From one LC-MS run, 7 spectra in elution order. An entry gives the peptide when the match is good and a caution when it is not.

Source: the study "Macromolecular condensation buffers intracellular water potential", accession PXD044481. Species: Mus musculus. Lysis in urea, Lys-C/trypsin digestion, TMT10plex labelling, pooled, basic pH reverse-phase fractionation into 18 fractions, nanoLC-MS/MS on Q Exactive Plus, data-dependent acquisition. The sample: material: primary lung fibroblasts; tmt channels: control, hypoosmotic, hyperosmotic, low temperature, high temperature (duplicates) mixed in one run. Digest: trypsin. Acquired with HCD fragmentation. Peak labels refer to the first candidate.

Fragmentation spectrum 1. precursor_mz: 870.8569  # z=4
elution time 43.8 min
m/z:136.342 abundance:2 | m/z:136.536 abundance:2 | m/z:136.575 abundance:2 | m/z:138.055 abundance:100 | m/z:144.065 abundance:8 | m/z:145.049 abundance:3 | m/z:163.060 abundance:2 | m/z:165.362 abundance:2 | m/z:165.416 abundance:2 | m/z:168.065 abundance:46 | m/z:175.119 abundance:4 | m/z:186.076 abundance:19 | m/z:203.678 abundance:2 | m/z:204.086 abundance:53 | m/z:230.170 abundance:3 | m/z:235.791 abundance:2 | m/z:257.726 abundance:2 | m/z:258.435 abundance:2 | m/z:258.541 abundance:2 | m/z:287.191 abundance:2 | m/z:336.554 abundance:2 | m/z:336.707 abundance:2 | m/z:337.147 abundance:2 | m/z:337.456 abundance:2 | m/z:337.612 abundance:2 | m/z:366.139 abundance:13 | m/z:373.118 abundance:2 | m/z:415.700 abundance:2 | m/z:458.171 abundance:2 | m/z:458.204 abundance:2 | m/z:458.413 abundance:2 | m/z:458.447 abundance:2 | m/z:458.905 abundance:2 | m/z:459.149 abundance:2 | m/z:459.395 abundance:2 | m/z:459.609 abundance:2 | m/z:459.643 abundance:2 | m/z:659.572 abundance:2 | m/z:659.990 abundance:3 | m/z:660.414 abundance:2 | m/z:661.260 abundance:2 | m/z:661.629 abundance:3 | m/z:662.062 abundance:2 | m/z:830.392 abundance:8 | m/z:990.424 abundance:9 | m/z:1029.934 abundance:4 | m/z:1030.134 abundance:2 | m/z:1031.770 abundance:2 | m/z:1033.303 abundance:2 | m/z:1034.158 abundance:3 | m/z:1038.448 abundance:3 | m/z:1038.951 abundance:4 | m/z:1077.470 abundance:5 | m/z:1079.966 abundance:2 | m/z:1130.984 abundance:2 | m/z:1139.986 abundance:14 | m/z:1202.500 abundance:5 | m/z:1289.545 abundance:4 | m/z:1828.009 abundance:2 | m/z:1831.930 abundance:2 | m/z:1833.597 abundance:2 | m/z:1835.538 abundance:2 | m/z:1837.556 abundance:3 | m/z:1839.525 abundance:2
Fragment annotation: 175.119 -> y1 +R, 830.392 -> y7, 415.700 -> y7++, 990.424 -> y8 +C(+57.02), 1202.500 -> y10 +PD, 287.191 -> b1 +(+229.16)-G, 138.055 -> HexNAc fragment, 144.065 -> HexNAc fragment, 168.065 -> HexNAc-2H2O, 186.076 -> HexNAc-H2O, 204.086 -> HexNAc, 366.139 -> HexHexNAc, 1038.448 -> Y0++, 1139.986 -> Y1++, 373.118 -> int(PDC(+57.02)), 230.170 -> intact tag, 1038.951 -> Y0++ isotope
Peptide: (+229.16)-GPNC(+57.02)SEPDC(+57.02)PGNC(+57.02)NLR with an N-glycan of about 1404 Da, composition not settled, taking the precursor as the M+1 isotope peak (0.90)
Observed mass: 3479.398 Da

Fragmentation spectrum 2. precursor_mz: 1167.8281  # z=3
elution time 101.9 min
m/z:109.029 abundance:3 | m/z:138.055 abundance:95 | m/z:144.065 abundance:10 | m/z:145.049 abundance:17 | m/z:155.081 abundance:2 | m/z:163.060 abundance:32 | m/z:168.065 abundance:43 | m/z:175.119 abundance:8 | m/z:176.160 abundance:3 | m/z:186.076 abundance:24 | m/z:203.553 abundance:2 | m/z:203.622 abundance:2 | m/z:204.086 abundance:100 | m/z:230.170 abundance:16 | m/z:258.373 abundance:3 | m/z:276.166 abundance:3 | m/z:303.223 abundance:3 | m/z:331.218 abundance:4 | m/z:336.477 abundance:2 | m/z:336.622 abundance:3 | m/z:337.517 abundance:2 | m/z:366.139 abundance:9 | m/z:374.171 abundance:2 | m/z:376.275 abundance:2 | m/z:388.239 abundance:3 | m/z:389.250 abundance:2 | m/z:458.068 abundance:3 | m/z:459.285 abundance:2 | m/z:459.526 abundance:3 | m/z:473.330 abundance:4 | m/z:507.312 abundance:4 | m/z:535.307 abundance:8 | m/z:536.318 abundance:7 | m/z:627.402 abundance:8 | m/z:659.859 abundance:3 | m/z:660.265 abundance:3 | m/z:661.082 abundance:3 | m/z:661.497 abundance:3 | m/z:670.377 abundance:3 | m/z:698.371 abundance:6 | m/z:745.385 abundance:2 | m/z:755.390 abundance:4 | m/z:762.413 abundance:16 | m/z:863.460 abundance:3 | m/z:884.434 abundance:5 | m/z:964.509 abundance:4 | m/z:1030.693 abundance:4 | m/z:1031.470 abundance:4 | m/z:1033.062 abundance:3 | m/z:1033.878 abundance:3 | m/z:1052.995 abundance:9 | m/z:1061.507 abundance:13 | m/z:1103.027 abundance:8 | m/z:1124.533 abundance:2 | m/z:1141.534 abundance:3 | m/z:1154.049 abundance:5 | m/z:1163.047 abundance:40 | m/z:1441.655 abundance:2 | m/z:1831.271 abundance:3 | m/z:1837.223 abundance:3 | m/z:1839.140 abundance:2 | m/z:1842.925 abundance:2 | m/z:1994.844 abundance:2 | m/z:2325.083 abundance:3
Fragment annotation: 175.119 -> y1 +R, 276.166 -> y2 +T, 389.250 -> y3 +L, 536.318 -> y4 +F, 762.413 -> y6 +PE, 863.460 -> y7 +T, 964.509 -> y8 +T, 1124.533 -> y9 +C(+57.02), 331.218 -> b1 +(+229.16)-T, 388.239 -> b2 +G, 535.307 -> b3 +F, 698.371 -> b4 +Y, 755.390 -> b5 +G, 884.434 -> b6 +E, 745.385 -> y6-NH3, 303.223 -> a1, 507.312 -> a3, 670.377 -> a4, 138.055 -> HexNAc fragment, 144.065 -> HexNAc fragment, 168.065 -> HexNAc-2H2O, 186.076 -> HexNAc-H2O, 204.086 -> HexNAc, 366.139 -> HexHexNAc, 1061.507 -> Y0++, 1163.047 -> Y1++, 2325.083 -> Y1, 374.171 -> int(PEF), 230.170 -> intact tag
Peptide: (+229.16)-TGFYGEN(+1378.48)C(+57.02)TTPEFLTR at M+1 (0.90)
Bond coverage: 14 of 15; Protein's organism: Mus musculus; Observed mass: 3500.462 Da (M+1 peak)

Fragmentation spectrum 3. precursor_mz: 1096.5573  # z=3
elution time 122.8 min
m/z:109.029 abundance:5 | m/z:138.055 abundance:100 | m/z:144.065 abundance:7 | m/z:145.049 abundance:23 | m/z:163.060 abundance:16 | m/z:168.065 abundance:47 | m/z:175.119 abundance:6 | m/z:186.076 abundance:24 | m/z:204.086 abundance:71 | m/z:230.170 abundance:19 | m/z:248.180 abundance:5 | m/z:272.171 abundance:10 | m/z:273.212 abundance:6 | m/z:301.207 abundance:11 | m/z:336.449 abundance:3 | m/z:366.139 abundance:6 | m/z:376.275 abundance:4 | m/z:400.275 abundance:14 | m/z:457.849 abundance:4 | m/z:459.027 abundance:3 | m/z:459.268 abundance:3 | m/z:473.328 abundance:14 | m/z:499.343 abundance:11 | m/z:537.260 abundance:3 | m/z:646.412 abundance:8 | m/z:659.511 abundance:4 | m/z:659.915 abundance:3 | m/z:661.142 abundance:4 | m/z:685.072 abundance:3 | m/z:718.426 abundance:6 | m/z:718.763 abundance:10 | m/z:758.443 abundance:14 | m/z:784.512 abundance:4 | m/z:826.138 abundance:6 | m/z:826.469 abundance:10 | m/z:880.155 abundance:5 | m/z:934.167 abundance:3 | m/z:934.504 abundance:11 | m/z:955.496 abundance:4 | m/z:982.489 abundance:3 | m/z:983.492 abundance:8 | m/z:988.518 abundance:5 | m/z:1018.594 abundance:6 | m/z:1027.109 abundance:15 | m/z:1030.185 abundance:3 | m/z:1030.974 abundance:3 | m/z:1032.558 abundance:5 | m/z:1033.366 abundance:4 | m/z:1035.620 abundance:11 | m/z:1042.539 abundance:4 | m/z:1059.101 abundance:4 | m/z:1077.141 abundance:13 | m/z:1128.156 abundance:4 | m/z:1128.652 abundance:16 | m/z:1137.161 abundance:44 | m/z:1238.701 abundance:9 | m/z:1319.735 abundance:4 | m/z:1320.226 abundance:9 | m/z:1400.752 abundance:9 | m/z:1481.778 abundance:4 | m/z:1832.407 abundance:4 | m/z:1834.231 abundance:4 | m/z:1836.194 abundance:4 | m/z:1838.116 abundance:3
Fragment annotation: 175.119 -> y1 +R, 272.171 -> y2 +P, 301.207 -> b1 +(+229.16)-A, 400.275 -> b2 +V, 499.343 -> b3 +V, 646.412 -> b4 +F, 273.212 -> a1, 138.055 -> HexNAc fragment, 144.065 -> HexNAc fragment, 168.065 -> HexNAc-2H2O, 186.076 -> HexNAc-H2O, 204.086 -> HexNAc, 366.139 -> HexHexNAc, 758.443 -> Y1+++, 826.138 -> Y2+++, 880.155 -> Y3+++, 934.167 -> Y4+++, 1035.620 -> Y0++, 1137.161 -> Y1++, 1238.701 -> Y2++, 1319.735 -> Y3++, 1400.752 -> Y4++, 1481.778 -> Y5++, 230.170 -> intact tag, 826.469 -> Y2+++ isotope, 934.504 -> Y4+++ isotope, 1320.226 -> Y3++ isotope
Peptide: (+229.16)-AVVFAN(+1216.42)GSLLLTQVRPR at M+1 (0.90)
Bond coverage: 6 of 16; Protein's organism: Mus musculus; Observed mass: 3286.650 Da (M+1 peak)

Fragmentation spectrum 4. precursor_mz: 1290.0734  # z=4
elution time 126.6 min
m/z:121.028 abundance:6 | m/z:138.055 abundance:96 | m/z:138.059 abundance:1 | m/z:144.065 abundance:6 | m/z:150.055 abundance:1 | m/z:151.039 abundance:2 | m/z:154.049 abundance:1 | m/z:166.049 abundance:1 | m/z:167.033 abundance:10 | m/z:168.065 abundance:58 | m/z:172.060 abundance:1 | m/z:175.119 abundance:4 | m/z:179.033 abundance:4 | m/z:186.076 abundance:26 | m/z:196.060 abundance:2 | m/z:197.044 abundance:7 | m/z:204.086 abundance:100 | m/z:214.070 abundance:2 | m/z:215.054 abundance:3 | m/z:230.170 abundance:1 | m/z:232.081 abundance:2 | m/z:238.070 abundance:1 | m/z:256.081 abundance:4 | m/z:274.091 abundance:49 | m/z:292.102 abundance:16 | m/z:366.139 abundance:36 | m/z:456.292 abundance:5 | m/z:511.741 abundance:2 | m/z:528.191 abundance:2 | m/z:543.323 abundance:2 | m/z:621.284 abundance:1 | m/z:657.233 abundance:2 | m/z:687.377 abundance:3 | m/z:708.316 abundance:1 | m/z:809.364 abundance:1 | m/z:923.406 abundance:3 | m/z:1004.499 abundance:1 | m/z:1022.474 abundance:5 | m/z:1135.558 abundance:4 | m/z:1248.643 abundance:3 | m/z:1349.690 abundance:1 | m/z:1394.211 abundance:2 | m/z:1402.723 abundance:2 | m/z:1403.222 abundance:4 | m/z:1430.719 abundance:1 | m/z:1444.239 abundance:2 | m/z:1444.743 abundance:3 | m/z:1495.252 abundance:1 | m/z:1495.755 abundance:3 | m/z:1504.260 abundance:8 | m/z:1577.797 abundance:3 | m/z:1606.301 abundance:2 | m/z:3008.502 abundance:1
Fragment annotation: 175.119 -> y1 +R, 456.292 -> y4 +PAI, 543.323 -> y5 +S, 687.377 -> y7 +GS, 621.284 -> b4, 708.316 -> b5 +S, 809.364 -> b6 +T, 923.406 -> b7 +N, 1022.474 -> b8 +V, 1135.558 -> b9 +L, 1248.643 -> b10 +L, 1349.690 -> b11 +T, 1577.797 -> b13 +LD, 138.055 -> HexNAc fragment, 144.065 -> HexNAc fragment, 168.065 -> HexNAc-2H2O, 186.076 -> HexNAc-H2O, 204.086 -> HexNAc, 366.139 -> HexHexNAc, 528.191 -> Hex2HexNAc, 1402.723 -> Y0++, 1504.260 -> Y1++, 230.170 -> intact tag, 1403.222 -> Y0++ isotope
Peptide: (+229.16)-GC(+57.02)SSSTNVLLTLDNNVVNGSSPAIR carrying about 2353 Da of N-glycan of unsettled composition (0.90)
Observed mass: 5156.264 Da

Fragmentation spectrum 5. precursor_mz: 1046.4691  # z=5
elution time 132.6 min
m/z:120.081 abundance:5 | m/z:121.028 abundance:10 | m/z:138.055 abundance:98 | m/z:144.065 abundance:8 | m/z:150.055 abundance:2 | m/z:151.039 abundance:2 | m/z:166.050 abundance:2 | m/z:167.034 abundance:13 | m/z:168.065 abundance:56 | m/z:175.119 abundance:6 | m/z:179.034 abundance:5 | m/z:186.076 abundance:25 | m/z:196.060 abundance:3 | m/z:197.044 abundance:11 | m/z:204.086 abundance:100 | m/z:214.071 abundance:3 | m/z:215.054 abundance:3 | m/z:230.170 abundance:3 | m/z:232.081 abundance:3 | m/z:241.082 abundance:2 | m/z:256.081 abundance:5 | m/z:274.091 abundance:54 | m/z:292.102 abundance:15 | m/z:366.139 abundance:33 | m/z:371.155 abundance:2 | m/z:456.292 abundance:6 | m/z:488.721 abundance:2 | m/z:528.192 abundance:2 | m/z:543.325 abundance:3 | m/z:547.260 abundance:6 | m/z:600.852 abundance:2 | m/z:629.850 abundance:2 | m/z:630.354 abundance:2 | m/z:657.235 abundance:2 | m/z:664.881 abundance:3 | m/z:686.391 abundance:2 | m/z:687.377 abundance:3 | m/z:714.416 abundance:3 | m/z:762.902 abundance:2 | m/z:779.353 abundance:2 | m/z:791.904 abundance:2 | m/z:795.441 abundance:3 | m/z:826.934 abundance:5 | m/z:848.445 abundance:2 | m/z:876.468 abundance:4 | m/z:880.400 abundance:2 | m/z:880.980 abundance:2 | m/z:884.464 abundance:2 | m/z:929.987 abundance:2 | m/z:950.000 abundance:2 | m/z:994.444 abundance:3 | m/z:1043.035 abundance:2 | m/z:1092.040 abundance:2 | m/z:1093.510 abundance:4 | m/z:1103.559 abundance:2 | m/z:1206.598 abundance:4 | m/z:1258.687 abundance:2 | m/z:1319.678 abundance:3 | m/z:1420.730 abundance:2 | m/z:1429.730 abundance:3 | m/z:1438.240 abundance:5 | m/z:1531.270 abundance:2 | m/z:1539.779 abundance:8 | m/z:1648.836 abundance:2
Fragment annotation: -
Peptide: unidentified
Observed mass: 5227.309 Da

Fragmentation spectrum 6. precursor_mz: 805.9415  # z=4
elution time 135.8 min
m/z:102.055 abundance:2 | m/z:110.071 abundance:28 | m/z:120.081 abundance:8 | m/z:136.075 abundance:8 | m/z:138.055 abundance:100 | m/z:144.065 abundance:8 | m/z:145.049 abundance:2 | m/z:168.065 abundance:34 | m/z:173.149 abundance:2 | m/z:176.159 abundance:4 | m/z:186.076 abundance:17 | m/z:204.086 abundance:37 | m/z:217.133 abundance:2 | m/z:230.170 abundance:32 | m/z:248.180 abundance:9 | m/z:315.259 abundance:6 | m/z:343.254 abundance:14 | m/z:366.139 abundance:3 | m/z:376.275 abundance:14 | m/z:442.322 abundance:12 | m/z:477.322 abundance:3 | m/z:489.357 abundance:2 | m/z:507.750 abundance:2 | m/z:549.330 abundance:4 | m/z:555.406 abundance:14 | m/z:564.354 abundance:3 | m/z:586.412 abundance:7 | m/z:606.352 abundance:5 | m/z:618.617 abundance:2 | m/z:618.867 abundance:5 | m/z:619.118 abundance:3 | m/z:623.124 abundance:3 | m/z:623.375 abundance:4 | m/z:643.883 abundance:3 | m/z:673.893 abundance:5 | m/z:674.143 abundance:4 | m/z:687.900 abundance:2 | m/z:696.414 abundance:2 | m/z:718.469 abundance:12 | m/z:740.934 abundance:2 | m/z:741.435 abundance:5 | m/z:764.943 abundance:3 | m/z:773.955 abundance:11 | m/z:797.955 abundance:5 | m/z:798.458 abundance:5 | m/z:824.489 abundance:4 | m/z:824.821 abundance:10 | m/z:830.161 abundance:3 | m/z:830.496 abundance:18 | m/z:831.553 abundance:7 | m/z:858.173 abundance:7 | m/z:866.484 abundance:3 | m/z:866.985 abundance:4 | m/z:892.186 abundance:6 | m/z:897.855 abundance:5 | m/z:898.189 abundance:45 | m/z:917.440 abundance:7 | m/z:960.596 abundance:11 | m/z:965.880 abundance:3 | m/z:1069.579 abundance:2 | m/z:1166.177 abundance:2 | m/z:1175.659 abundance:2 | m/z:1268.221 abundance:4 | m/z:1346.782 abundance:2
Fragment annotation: 376.275 -> y1 +K(+229.16), 477.322 -> y2 +T, 564.354 -> y3 +S, 696.414 -> y8++, 764.943 -> y9++ +H, 343.254 -> b1 +(+229.16)-L, 442.322 -> b2 +V, 555.406 -> b3 +L, 718.469 -> b4 +Y, 831.553 -> b5 +L, 960.596 -> b6 +E, 549.330 -> b7++ +H, 606.352 -> b8++ +N, 687.900 -> y8-NH3++, 315.259 -> a1, 138.055 -> HexNAc fragment, 144.065 -> HexNAc fragment, 168.065 -> HexNAc-2H2O, 186.076 -> HexNAc-H2O, 204.086 -> HexNAc, 366.139 -> HexHexNAc, 830.161 -> Y0+++, 897.855 -> Y1+++, 102.055 -> imm E, 110.071 -> imm H, 136.075 -> imm Y, 230.170 -> intact tag, 830.496 -> Y0+++ isotope, 898.189 -> Y1+++ isotope
Peptide: (+229.16)-LVLYLEHNLEK(+229.16)N(+730.26)STK(+229.16) at M+2 (0.90)
Bond coverage: 11 of 14; Protein's organism: Mus musculus; Observed mass: 3219.737 Da (M+2 peak)

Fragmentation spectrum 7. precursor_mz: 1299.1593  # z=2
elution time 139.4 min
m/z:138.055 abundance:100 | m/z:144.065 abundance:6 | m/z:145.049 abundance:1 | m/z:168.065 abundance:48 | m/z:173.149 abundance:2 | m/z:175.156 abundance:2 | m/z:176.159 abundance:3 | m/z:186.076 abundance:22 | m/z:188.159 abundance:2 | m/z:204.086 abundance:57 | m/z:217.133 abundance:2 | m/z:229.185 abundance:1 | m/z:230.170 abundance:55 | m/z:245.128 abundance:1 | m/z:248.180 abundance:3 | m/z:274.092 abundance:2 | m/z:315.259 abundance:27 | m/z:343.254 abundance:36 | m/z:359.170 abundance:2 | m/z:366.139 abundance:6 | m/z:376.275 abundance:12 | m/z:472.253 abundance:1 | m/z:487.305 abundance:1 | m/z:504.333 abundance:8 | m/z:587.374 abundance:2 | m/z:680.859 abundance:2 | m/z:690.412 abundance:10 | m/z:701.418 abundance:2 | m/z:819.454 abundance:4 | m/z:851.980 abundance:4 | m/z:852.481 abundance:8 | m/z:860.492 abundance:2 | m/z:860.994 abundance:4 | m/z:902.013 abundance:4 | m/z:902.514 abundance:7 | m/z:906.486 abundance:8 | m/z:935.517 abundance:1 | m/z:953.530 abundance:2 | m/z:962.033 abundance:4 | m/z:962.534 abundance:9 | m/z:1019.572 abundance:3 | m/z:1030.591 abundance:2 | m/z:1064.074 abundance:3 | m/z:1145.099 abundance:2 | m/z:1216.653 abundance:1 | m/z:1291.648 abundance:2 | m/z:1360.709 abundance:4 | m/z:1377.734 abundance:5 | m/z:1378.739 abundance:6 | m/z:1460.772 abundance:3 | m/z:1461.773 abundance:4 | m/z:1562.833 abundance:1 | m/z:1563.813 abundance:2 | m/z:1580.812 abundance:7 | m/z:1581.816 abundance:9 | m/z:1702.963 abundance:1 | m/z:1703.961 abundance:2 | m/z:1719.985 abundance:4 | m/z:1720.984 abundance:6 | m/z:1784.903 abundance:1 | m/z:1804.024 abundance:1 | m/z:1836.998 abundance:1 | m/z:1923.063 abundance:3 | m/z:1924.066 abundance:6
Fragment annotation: 376.275 -> y1 +K(+229.16), 504.333 -> y2 +Q, 690.412 -> y3 +W, 819.454 -> y4 +E, 906.486 -> y5 +S, 1019.572 -> y6 +L, 1377.734 -> y9 +PFN, 343.254 -> b1 +(+229.16)-I, 587.374 -> b3 +PF, 701.418 -> b4 +N, 1216.653 -> b8, 487.305 -> y2-NH3, 1360.709 -> y9-NH3, 680.859 -> y9-NH3++, 315.259 -> a1, 138.055 -> HexNAc fragment, 144.065 -> HexNAc fragment, 168.065 -> HexNAc-2H2O, 186.076 -> HexNAc-H2O, 204.086 -> HexNAc, 366.139 -> HexHexNAc, 860.492 -> Y0++, 962.033 -> Y1++, 1719.985 -> Y0, 1923.063 -> Y1, 217.133 -> int(PF-CO), 245.128 -> int(PF), 359.170 -> int(PFN), 472.253 -> int(PFNL), 230.170 -> intact tag, 860.994 -> Y0++ isotope, 962.534 -> Y1++ isotope, 1378.739 -> y9 isotope, 1720.984 -> Y0 isotope, 1924.066 -> Y1 isotope
Peptide: (+229.16)-IPFNLSEWQK(+229.16) plus an N-glycan near 876 Da; its composition is open, taking the precursor as the M+1 isotope peak (0.90)
Observed mass: 2596.304 Da